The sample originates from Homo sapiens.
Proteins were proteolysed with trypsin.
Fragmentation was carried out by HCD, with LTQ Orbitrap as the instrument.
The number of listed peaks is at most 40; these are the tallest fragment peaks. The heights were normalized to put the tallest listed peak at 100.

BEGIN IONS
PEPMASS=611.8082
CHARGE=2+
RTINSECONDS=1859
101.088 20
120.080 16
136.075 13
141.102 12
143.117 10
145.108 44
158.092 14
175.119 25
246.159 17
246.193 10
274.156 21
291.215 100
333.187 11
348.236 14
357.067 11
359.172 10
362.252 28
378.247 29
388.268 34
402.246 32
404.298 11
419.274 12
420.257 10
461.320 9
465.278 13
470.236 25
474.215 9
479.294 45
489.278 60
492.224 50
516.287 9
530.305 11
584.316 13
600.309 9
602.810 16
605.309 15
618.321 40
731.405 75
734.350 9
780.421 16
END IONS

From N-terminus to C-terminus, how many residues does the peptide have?
Peptide length = 9 residues.

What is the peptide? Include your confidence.
[+144.1021]-EW[+31.9898]IEGVTGR
Chance of being right: 90%

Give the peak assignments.
175.12,y1
333.19,y3
489.28,y5
618.32,y6
731.41,y7
274.16,b1
492.22,b2
605.31,b3
734.35,b4
158.09,y1-17
600.31,y6-18
474.22,b2-18
246.16,a1
602.81,prec-18^2
145.11,intact tag

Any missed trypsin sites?
No missed cleavages.

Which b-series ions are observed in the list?
b1, b2, b3 and b4.

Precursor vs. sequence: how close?
m/z (calc) = 611.8129; error = -7.6 ppm.